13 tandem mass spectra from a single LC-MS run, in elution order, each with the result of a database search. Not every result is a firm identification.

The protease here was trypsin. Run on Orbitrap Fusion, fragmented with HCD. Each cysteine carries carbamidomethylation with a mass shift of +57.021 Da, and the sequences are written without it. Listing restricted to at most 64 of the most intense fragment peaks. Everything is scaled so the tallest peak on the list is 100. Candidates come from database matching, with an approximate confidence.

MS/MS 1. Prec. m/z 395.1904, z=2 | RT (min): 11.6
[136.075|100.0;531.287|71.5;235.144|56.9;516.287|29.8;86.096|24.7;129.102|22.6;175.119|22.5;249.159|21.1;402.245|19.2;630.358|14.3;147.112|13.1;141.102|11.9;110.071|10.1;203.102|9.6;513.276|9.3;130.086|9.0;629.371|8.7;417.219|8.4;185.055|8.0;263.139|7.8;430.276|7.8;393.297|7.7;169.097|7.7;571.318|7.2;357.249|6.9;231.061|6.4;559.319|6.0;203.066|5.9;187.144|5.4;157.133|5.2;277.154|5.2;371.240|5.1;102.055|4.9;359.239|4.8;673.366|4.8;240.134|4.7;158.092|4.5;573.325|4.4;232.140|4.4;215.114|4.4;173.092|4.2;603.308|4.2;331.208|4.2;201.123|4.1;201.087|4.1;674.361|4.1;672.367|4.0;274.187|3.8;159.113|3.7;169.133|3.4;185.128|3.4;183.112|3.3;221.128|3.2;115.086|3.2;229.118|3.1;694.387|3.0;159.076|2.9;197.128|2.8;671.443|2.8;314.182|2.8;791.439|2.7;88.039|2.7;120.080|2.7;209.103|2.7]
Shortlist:
- DDEAALR (90%)
Molecular formula: C31H52N10O14 | Monoisotopic mass: 788.3664 Da | Error: -0.3 ppm | Order taken from the database: A5-L6
Annotated peaks: 86.10 is imm L/I, 88.04 is a_1, 102.06 is imm E, 158.09 is y_1-17, 175.12 is y_1, 203.07 is a_2, 231.06 is b_2, 359.24 is y_3, 430.28 is y_4, 559.32 is y_5

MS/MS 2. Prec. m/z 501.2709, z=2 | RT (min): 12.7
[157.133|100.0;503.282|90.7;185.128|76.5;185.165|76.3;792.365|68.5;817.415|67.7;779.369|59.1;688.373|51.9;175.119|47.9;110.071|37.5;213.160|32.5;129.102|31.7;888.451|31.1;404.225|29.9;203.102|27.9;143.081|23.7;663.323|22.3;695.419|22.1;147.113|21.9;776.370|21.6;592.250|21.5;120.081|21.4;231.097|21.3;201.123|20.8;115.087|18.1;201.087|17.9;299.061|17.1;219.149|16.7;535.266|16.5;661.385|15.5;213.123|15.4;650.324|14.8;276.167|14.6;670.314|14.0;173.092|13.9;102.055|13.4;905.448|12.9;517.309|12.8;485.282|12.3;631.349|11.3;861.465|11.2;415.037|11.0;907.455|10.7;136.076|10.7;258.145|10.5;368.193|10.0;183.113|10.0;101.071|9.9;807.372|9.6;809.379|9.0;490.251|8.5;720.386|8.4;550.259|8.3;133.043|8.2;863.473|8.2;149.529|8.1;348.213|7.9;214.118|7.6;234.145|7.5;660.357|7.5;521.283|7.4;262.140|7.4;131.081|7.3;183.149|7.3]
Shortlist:
- LAEGNIQTR (99%)
Molecular formula: C41H72N14O15 | Monoisotopic mass: 1000.5302 Da | Error: -2.9 ppm | Order taken from the database: none
Annotated peaks: 101.07 is imm Q, 102.06 is imm E, 157.13 is a_2, 175.12 is y_1, 185.13 is b_2, 276.17 is y_2, 404.23 is y_3, 517.31 is y_4, 631.35 is y_5, 688.37 is y_6, 817.42 is y_7, 888.45 is y_8

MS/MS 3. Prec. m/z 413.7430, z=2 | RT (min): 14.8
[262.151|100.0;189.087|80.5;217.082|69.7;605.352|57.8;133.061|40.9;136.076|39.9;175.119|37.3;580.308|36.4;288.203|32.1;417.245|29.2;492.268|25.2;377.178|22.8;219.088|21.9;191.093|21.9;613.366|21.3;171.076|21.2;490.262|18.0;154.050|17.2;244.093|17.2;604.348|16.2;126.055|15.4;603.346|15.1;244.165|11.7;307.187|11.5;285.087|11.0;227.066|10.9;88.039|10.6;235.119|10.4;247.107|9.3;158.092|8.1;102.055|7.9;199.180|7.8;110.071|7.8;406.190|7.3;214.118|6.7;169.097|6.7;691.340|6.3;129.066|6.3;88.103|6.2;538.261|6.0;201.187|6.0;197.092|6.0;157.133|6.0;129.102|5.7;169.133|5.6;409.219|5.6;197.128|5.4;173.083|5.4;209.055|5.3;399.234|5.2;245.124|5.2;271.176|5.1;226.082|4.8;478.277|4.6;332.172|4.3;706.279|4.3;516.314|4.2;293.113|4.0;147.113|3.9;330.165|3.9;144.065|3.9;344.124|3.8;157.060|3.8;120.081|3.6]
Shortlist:
- VNPVLER (75%)
- VNPVELR (15%)
The order of two neighbouring residues is in doubt.
Annotated peaks for the first candidate: 102.06 is imm E, 158.09 is y_1-17, 175.12 is y_1, 197.09 is b_2-17, 214.12 is b_2, 307.19 is y_5^2, 399.23 is y_3-18, 417.25 is y_3, 516.31 is y_4, 613.37 is y_5

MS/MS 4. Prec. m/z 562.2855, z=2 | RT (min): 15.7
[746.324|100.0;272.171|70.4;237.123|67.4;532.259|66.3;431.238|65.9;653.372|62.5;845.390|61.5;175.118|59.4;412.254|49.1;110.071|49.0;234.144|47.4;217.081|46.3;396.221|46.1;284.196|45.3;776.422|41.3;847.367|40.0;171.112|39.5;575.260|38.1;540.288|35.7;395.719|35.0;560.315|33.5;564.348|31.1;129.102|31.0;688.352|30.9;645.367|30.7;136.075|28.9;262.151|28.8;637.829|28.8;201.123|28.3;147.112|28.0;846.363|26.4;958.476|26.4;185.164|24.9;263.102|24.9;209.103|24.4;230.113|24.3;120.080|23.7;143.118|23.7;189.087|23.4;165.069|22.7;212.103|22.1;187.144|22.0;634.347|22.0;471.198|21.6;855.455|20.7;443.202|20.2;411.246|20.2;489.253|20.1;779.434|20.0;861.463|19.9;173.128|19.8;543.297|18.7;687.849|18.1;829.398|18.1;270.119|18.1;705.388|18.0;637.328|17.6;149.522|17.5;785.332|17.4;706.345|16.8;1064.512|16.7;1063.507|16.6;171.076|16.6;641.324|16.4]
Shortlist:
- FDAHLEHVR (99%)
Molecular formula: C50H74N16O14 | Monoisotopic mass: 1122.5570 Da | Error: -0.5 ppm | Order taken from the database: F1-D2, H7-V8
Annotated peaks: 110.07 is imm H, 120.08 is imm F, 175.12 is y_1, 263.10 is b_2, 395.72 is y_6^2, 411.25 is y_3, 431.24 is y_7^2, 443.20 is a_4, 471.20 is b_4, 540.29 is y_4, 653.37 is y_5, 861.46 is y_7, 958.48 is y_8-18

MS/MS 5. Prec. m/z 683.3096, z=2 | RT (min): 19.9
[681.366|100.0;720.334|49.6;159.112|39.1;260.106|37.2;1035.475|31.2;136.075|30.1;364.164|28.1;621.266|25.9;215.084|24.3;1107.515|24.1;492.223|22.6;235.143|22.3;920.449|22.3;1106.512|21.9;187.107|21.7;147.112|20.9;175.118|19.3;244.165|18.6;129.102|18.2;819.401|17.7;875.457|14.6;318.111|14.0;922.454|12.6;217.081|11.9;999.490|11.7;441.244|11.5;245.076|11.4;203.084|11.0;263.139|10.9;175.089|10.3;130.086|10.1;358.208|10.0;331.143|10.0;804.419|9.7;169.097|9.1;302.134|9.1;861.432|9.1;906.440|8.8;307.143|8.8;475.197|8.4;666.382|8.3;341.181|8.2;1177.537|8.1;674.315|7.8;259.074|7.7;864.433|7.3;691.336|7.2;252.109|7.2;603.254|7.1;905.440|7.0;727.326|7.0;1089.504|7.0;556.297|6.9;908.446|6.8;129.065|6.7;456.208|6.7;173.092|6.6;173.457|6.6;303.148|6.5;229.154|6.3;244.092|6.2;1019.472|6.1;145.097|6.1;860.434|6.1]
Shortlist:
- GAMADTVVEQGCK (99%)
Molecular formula: C54H92N16O21S2 | Monoisotopic mass: 1364.6064 Da | Error: -1.3 ppm | Order taken from the database: G1-A2
Annotated peaks: 129.07 is b_2, 129.10 is y_1-18, 130.09 is y_1-17, 147.11 is y_1, 260.11 is b_3, 303.15 is a_4, 307.14 is y_2, 318.11 is int MAD, 331.14 is b_4, 364.16 is y_3, 475.20 is y_4-17, 492.22 is y_4, 603.25 is y_5-18, 621.27 is y_5, 720.33 is y_6, 819.40 is y_7, 920.45 is y_8, 1035.48 is y_9, 1106.51 is y_10, 1107.52 is y_10 iso1

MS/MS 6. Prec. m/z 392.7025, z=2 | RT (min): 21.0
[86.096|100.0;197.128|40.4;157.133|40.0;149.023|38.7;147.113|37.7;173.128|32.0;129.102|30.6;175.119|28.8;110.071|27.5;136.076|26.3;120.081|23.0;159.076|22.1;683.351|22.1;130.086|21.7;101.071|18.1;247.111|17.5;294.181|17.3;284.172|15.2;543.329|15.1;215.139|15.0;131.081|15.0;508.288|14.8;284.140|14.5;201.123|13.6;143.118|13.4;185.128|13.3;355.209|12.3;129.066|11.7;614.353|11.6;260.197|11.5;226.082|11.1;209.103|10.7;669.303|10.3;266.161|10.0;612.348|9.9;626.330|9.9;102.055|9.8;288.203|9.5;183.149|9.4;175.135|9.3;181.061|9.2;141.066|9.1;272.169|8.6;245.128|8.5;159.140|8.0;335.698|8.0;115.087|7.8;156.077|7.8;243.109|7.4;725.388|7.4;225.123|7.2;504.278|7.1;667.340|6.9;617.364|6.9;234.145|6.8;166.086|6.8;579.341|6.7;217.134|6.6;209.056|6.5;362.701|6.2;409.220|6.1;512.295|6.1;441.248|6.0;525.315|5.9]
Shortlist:
- TGANFFK (99%)
Molecular formula: C37H53N9O10 | Monoisotopic mass: 783.3915 Da | Error: -1.4 ppm | Order taken from the database: A3-N4
Annotated peaks: 120.08 is imm F, 129.10 is y_1-18, 130.09 is y_1-17, 131.08 is a_2, 141.07 is b_2-18, 147.11 is y_1, 159.08 is b_2, 294.18 is y_2, 441.25 is y_3, 626.33 is y_5, 683.35 is y_6

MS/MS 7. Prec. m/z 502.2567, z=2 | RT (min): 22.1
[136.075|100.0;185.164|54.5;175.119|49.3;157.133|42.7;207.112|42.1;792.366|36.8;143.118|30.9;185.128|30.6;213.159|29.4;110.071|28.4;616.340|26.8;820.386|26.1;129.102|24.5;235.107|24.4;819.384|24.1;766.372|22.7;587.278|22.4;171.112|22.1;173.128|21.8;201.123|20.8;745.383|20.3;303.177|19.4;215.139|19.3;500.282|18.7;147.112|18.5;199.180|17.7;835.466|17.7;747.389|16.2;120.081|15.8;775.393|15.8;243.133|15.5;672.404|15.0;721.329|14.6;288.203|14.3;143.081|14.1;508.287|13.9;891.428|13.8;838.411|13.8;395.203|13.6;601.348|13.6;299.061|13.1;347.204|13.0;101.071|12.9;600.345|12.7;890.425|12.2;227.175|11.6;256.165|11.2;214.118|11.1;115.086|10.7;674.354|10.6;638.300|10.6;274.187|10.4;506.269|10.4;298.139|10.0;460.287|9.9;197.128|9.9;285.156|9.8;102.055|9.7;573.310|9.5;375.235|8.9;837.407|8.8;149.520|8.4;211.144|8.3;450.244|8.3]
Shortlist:
- LADDVDISR (90%)
Molecular formula: C41H70N12O17 | Monoisotopic mass: 1002.4982 Da | Error: +0.7 ppm | Order taken from the database: D3-D6, I7-S8
Annotated peaks: 157.13 is a_2, 175.12 is y_1, 185.13 is b_2, 375.24 is y_3, 819.38 is y_7, 890.43 is y_8, 891.43 is y_8 iso1
Looks chimeric with: YAEELGYR, 2+, precursor 500.74. Ions: 235.11 is b_2, 395.20 is y_3, 508.29 is y_4, 766.37 is y_6, 837.41 is y_7

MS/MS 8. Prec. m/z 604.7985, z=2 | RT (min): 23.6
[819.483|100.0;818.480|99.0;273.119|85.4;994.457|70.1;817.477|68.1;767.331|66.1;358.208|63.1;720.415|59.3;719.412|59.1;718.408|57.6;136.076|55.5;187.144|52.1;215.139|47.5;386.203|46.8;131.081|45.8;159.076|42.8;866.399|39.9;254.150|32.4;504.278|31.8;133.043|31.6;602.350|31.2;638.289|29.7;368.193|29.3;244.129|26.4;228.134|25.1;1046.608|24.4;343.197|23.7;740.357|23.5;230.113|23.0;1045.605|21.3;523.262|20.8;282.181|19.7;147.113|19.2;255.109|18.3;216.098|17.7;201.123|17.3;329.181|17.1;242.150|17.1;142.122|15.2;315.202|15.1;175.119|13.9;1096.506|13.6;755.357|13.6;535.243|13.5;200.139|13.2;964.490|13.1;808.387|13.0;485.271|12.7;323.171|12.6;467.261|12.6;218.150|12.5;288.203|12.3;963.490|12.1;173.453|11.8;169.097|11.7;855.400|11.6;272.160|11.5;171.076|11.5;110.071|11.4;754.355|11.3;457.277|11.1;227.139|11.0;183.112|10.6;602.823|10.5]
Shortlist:
- LTGAVEDSGGFR (99%)
Molecular formula: C51H81N15O19 | Monoisotopic mass: 1207.5833 Da | Error: -0.7 ppm | Order taken from the database: L1-T2, S8-F11
Annotated peaks: 175.12 is y_1, 187.14 is a_2, 215.14 is b_2, 228.13 is int GAV, 230.11 is int TGA, 254.15 is b_3-18, 272.16 is b_3, 315.20 is a_4, 329.18 is int TGAV, 343.20 is b_4, 523.26 is y_5, 638.29 is y_6, 755.36 is b_8-18, 767.33 is y_7, 866.40 is y_8, 994.46 is y_10

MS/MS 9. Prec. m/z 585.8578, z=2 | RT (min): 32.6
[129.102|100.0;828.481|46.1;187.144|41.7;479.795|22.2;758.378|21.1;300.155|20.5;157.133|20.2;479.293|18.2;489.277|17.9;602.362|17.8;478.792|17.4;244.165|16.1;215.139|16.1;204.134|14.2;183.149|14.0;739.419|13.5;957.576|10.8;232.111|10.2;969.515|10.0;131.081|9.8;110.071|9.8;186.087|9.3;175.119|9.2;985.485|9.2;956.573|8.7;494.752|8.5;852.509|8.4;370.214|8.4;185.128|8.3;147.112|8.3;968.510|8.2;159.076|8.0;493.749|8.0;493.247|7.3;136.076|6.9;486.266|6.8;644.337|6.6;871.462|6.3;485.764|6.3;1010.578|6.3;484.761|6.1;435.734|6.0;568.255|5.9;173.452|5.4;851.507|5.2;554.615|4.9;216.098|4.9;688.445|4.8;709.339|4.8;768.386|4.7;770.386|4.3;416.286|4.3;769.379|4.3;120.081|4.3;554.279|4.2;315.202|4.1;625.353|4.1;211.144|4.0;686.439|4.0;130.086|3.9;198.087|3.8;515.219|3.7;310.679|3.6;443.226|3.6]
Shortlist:
- TLKPSLDLVGK (99%)
Molecular formula: C53H95N13O16 | Monoisotopic mass: 1169.7020 Da | Error: -0.8 ppm | Order taken from the database: T1-L2, P4-D7, L8-V9
Annotated peaks: 129.10 is y_1-18, 130.09 is y_1-17, 147.11 is y_1, 187.14 is a_2, 204.13 is y_2, 215.14 is b_2, 416.29 is y_4, 478.79 is y_9^2, 479.29 is y_9^2 iso1, 625.35 is int PSLDLV, 828.48 is y_8, 956.57 is y_9

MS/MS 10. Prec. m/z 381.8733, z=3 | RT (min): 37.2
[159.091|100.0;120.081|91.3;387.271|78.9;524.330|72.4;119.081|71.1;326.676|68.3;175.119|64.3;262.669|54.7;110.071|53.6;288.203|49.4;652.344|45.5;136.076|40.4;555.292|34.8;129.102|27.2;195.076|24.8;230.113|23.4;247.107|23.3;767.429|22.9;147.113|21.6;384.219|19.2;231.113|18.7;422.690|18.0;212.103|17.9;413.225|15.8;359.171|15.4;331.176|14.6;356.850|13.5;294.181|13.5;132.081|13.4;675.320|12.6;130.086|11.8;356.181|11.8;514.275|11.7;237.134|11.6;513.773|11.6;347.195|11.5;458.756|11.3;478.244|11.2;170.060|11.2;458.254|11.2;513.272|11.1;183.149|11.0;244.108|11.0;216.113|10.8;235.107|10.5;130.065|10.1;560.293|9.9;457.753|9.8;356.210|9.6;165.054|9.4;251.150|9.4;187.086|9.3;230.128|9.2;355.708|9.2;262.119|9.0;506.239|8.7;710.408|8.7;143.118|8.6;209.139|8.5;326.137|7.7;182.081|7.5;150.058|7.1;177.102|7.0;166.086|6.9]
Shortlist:
- TQFGWHVIR (99%)
Molecular formula: C54H78N16O12 | Monoisotopic mass: 1142.5985 Da | Error: -0.4 ppm | Order taken from the database: T1-Q2
Annotated peaks: 110.07 is imm H, 120.08 is imm F, 159.09 is imm W, 175.12 is y_1, 209.14 is int HV-28, 212.10 is b_2-18, 216.11 is int GW-28, 230.11 is b_2, 237.13 is int HV, 244.11 is int GW, 262.67 is y_4^2, 288.20 is y_2, 347.20 is y_5-17^2, 355.71 is y_5^2, 359.17 is b_3-18, 384.22 is y_6^2, 387.27 is y_3, 457.75 is y_7^2, 458.25 is y_7^2 iso1, 458.76 is y_7^2 iso2, 513.27 is y_8-17^2, 513.77 is y_8-17^2 iso1, 514.28 is y_8-17^2 iso2, 524.33 is y_4, 710.41 is y_5, 767.43 is y_6

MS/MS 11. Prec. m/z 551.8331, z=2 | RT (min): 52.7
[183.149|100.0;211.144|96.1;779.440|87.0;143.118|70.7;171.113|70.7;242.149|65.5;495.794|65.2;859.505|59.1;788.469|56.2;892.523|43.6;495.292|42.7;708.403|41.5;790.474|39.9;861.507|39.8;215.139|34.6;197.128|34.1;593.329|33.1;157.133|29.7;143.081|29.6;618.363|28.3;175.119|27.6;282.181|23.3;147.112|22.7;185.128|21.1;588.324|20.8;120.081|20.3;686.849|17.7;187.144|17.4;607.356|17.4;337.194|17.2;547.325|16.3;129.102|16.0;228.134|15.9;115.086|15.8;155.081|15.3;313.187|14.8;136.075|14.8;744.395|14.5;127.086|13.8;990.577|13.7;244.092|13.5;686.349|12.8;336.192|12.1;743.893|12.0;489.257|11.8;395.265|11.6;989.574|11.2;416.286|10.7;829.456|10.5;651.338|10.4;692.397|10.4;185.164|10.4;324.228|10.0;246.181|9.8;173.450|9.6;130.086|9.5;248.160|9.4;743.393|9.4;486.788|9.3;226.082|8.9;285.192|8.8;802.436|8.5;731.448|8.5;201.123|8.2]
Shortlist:
- LPIATSFVVR (99%)
Molecular formula: C52H87N13O13 | Monoisotopic mass: 1101.6546 Da | Error: -2.7 ppm | Order taken from the database: S6-V9
Annotated peaks: 120.08 is imm F, 175.12 is y_1, 183.15 is a_2, 211.14 is b_2, 282.18 is int PIA, 324.23 is b_3, 395.27 is b_4, 495.29 is y_9^2, 607.36 is y_5, 708.40 is y_6, 779.44 is y_7, 892.52 is y_8, 989.57 is y_9, 990.58 is y_9 iso1

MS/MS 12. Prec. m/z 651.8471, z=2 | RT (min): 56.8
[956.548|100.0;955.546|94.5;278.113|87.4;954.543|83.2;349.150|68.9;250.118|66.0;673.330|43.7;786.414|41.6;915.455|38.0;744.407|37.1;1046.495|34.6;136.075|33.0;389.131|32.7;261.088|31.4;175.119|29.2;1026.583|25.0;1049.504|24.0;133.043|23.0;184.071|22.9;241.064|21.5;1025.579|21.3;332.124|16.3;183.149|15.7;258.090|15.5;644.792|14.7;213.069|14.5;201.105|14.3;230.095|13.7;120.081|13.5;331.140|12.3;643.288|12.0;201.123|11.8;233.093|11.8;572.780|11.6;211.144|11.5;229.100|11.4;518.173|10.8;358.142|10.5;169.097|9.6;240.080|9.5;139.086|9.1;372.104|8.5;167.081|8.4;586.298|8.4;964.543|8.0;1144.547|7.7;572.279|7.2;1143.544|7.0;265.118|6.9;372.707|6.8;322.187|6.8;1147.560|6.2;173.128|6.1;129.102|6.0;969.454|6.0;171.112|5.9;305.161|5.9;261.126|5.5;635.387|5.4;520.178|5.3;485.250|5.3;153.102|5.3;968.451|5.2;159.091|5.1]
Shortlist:
- NYAPLPVMLER (90%)
Molecular formula: C59H95N15O16S | Monoisotopic mass: 1301.6802 Da | Error: -0.4 ppm | Order taken from the database: N1-Y2, P4-L5, P6-E10
Annotated peaks: 136.08 is imm Y, 175.12 is y_1, 250.12 is a_2, 261.09 is b_2-17, 278.11 is b_2, 331.14 is b_3-18, 332.12 is b_3-17, 349.15 is b_3, 372.71 is y_6^2, 744.41 is y_6, 954.54 is y_8, 955.55 is y_8 iso1, 956.55 is y_8 iso2, 1025.58 is y_9, 1026.58 is y_9 iso1
Looks chimeric with: CPMELSTYFR, 2+, precursor 652.29. Ions: 258.09 is b_2, 322.19 is y_2, 389.13 is b_3, 485.25 is y_3, 518.17 is b_4, 586.30 is y_4, 673.33 is y_5, 786.41 is y_6, 915.46 is y_7, 1046.50 is y_8, 1143.54 is y_9

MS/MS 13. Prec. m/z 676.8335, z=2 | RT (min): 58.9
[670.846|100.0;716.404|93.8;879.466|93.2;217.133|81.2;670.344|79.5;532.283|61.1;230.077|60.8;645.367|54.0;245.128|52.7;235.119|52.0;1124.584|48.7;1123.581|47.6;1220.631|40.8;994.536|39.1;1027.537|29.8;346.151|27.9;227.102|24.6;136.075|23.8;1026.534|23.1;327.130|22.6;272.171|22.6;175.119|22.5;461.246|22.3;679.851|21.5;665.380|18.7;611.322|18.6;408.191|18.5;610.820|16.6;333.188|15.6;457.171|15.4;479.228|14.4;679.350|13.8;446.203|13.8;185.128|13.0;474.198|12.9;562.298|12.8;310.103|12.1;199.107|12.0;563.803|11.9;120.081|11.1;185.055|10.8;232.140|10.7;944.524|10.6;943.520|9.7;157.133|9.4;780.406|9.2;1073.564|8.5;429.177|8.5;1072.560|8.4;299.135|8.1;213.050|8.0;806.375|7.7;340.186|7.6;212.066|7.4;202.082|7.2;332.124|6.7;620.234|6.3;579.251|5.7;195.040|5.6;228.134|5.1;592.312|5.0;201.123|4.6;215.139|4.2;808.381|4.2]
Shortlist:
- DNPFYALAQTGR (99%)
Molecular formula: C60H89N17O19 | Monoisotopic mass: 1351.6521 Da | Error: +0.3 ppm | Order taken from the database: D1-N2
Annotated peaks: 120.08 is imm F, 136.08 is imm Y, 157.13 is int AL-28, 175.12 is y_1, 185.13 is int AL, 202.08 is a_2, 212.07 is b_2-18, 213.05 is b_2-17, 217.13 is int PF-28, 230.08 is b_2, 232.14 is y_2, 245.13 is int PF, 299.14 is a_3, 310.10 is b_3-17, 327.13 is b_3, 333.19 is y_3, 408.19 is int PFY, 446.20 is a_4, 457.17 is b_4-17, 461.25 is y_4, 474.20 is b_4, 479.23 is int PFYA, 532.28 is y_5, 562.30 is y_10^2, 592.31 is int PFYAL, 620.23 is b_5-17, 645.37 is y_6, 716.40 is y_7, 879.47 is y_8, 1026.53 is y_9, 1123.58 is y_10, 1124.58 is y_10 iso1